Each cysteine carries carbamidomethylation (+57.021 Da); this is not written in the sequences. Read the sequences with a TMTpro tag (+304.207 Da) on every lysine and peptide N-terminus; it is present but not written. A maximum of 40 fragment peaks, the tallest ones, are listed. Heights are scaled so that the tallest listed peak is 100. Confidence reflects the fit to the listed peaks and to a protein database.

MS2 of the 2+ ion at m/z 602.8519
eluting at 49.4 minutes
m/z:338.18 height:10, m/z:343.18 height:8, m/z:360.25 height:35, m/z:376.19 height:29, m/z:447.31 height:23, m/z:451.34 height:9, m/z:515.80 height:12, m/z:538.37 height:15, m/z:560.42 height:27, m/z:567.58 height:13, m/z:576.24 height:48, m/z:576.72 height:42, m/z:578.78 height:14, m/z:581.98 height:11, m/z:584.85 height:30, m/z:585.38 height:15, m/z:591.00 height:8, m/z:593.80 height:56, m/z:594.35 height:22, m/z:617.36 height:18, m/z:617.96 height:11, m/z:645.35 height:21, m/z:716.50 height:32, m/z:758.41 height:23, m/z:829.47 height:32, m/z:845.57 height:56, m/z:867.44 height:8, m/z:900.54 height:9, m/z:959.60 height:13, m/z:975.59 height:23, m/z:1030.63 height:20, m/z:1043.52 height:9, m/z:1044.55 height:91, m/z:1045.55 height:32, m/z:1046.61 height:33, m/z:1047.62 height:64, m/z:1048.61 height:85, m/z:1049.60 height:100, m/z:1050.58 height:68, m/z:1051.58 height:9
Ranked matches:
- AALGVENAR (confidence 0.99)
PTMs: only the fixed ones
Formula: C45[13C]7H90N14[15N]2O16
Calculated monoisotopic mass: 1203.6896 Da
Mass error: -0.3 ppm
Explained intensity: 33%
Bonds covered: 8 of 8
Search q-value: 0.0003
Protein: Catalase (KY5_1531c, A0A291Q4C0)
Protein positions: 60-68
Explained peaks: y3-NH3 343.18 | y3 360.25 | b1 376.19 | b2 447.31 | b3 560.42 | precursor-H2O++ 593.80 | b4 617.36 | y6 645.35 | b5 716.50 | y7 758.41 | y8 829.47 | b6 845.57 | b7 959.60 | b8 1030.63

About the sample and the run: The material is from Streptomyces formicae. Sample details: material: whole-cell biomass; medium: SFM agar; time: 5 days growth. The proteins had been digested by trypsin. Which instrument and fragmentation? Orbitrap Eclipse and CID. Fragment m/z values are accurate only to about 0.5.